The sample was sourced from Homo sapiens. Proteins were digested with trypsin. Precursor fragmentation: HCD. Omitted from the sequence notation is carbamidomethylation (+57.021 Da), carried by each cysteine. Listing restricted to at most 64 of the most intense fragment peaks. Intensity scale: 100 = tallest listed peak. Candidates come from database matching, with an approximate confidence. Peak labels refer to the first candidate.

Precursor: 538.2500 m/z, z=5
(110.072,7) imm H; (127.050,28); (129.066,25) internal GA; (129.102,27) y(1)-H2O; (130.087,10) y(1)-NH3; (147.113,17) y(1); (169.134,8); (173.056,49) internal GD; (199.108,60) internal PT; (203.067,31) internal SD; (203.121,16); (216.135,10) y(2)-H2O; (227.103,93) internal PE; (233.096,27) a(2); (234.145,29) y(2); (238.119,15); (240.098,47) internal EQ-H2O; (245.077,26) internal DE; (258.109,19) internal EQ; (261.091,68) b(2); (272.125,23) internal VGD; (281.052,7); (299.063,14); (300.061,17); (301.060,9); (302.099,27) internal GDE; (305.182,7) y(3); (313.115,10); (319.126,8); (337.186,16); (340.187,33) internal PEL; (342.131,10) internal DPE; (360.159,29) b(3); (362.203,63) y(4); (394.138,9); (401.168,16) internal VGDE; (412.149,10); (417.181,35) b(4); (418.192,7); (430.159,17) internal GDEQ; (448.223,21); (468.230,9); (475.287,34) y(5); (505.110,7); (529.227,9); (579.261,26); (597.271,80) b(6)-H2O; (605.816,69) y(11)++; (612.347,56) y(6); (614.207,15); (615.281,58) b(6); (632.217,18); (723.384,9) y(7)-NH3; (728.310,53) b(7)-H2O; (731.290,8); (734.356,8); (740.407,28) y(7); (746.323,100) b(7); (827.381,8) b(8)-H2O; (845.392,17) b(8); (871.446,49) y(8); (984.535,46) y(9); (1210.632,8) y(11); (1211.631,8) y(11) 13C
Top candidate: MEVGPTMVGDEQSDPELMQHLGASK isolated at M+1
Confidence in the match: strong
Mods: none; Calculated mass: 2685.2084 Da; Backbone bonds with an ion: 16 of 24; From protein: GTP cyclohydrolase 1 feedback regulatory protein (GCHFR, P30047); Protein positions: 12-36; Species: Homo sapiens; Precursor neutral mass: 2686.214 Da (M+1 peak)